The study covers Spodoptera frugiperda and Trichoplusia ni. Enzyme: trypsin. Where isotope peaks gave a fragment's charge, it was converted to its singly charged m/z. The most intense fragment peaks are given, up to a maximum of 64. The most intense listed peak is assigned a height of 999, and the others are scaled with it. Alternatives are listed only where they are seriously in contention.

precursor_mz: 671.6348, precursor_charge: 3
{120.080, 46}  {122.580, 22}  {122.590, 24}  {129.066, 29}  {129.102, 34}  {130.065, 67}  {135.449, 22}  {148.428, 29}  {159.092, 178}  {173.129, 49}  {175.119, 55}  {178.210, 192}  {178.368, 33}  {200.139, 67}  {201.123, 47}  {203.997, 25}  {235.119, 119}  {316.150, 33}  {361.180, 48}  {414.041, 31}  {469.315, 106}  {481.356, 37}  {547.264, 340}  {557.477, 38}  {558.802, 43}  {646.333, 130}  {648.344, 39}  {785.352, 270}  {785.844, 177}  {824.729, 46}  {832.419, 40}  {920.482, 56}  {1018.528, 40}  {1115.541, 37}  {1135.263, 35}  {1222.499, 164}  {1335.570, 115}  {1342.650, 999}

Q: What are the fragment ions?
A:
b(2)	129.066
imm. W	159.092
y(1)	175.119
SID internal	316.150
y(3)	361.180
y(4)	547.264
y(5)	646.333
y(12)++	785.352
y(6)	832.419
y(9)	1222.499
y(10)	1335.570

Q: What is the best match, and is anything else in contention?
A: GASIDPHIDDC[Carbamidomethyl]WVWGER 0.99

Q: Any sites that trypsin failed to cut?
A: No missed sites.

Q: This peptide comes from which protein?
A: Alpha-ketoglutarate-dependent dioxygenase alkB homolog 4 (LOC113504475, A0A7E5WPD9, Trichoplusia ni), residues 163 to 179.

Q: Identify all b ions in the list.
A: b2.

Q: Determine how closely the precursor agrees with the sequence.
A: Calculated m/z 671.6355 implies an error of -1.0 ppm.